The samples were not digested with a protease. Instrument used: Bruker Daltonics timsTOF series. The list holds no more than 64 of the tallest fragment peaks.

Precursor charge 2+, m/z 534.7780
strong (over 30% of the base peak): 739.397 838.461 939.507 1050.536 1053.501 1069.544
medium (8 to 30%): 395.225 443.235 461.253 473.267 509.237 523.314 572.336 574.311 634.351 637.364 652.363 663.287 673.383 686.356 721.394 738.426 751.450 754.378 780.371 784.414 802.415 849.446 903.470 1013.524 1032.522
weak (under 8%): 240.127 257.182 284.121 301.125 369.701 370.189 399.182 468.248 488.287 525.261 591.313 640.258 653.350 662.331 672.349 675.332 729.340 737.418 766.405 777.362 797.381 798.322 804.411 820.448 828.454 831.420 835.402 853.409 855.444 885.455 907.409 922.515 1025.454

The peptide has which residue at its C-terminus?
Phenylalanine, i.e. F.

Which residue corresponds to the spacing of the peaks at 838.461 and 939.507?
The residue matching the gap of 101.046 is threonine (T), residue mass 101.048.

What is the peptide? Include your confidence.
ETVSEKKTF
Conf.: very high, 99%
Lower-ranked matches: none close

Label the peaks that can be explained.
{"739.397": "y6", "838.461": "y7", "939.507": "y8", "784.414": "b7-H2O", "523.314": "y4", "652.363": "y5", "443.235": "b8-H2O(2+)", "473.267": "internal SEKK", "721.394": "y6-H2O", "903.470": "b8", "802.415": "b7", "634.351": "y5-H2O", "395.225": "y3", "461.253": "y8-H2O(2+)", "820.448": "y7-H2O", "399.182": "b4-H2O", "885.455": "b8-H2O"}

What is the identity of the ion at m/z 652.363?
m/z 652.363 is due to y5, that is, the last 5 residues (EKKTF), charge 1+.

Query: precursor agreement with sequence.
Error -7.9 ppm vs. calculated m/z 534.7822.

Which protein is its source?
N-acetyltransferase ESCO2 (ESCO2, Q56NI9), residues 247 to 255.

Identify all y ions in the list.
y3, y4, y5, y6, y7 and y8.